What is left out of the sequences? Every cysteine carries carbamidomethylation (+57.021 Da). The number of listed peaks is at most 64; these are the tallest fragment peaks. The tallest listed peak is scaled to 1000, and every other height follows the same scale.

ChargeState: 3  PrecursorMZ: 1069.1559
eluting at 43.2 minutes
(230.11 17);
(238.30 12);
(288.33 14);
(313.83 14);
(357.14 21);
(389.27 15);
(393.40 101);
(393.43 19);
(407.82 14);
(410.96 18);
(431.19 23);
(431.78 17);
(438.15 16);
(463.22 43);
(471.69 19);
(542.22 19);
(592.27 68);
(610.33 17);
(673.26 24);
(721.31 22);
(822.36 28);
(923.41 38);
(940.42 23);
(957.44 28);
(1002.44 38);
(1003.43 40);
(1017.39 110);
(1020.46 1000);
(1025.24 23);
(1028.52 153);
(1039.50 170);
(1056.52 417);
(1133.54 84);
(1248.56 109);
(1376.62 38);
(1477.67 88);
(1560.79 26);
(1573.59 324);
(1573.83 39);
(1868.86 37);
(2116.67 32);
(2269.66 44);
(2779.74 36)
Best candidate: QCGSRPGTLVPSGDGQMTQDIPTTEESNSR
Confidence in the match: 90%
Runners-up: none
Modifications: only the fixed ones; Theoretical neutral mass: 3204.4412 Da; Error: +1.5 ppm; Explained intensity: 71%; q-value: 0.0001; Measured neutral mass: 3204.446 Da; Order not fixed by the main ion series: Q1-L9, P11-M17, S27-R30
Labelled peaks:
1020.46  y9
1056.52  b10
1039.50  b10-NH3
1028.52  a10
1248.56  y11
1477.67  y13
1133.54  y10
592.27  y5
463.22  y4
1003.43  y9-NH3
1376.62  y12
1002.44  y9-H2O
923.41  y8
822.36  y7
957.44  b9
940.42  b9-NH3
721.31  y6
357.14  int. PSGD
542.22  int. PSGDGQ
230.11  int. TQ

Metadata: The sample derives from Schistosoma mansoni. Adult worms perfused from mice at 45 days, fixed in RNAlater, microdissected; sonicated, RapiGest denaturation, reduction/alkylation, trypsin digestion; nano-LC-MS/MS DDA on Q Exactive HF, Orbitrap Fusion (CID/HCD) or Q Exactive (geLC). The digest was prepared with trypsin.